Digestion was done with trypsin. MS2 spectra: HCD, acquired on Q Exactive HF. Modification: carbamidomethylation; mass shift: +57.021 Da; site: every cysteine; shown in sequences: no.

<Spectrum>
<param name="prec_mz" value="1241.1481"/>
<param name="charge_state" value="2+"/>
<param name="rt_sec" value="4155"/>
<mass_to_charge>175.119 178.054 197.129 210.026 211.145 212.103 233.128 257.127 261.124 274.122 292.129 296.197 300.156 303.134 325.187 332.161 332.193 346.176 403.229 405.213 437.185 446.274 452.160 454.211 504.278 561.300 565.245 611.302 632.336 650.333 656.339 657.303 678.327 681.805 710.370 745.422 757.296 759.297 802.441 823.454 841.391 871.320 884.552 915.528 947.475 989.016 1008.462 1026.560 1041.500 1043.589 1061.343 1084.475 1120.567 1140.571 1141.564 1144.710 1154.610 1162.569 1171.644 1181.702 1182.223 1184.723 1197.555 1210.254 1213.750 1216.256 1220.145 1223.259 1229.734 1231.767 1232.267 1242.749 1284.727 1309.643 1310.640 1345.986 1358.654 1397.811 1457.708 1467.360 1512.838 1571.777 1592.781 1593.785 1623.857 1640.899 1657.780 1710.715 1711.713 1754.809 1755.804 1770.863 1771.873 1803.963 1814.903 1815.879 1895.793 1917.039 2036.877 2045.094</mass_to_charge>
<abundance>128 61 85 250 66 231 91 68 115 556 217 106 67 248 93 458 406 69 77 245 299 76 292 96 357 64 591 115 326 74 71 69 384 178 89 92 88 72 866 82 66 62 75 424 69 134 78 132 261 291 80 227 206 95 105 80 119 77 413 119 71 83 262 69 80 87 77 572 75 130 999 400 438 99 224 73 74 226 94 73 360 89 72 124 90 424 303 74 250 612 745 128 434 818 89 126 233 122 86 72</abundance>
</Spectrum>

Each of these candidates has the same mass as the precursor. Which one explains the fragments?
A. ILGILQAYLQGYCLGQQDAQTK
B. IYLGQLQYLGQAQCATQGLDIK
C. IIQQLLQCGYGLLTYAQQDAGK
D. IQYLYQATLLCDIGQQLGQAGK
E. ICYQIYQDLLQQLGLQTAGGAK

ICYQIYQDLLQQLGLQTAGGAK, candidate E. The number of matched b and y ions is 0 for A, 0 for B, 0 for C, 3 for D and 24 for E.

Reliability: confident
Ion assignments:
332.193	y4
403.229	y5
504.278	y6
632.336	y7
745.422	y8
802.441	y9
915.528	y10
1043.589	y11
1171.644	y12
1284.727	y13
1397.811	y14
1512.838	y15
1640.899	y16
1803.963	y17
1917.039	y18
2045.094	y19
274.122	b2
437.185	b3
565.245	b4
678.327	b5
841.391	b6
1084.475	b8
1197.555	b9
1310.640	b10
1026.560	y11-NH3
1154.610	y12-NH3
1623.857	y16-NH3
650.333	a5
292.129	int(YQ)
405.213	int(YQI)
452.160	int(CYQ)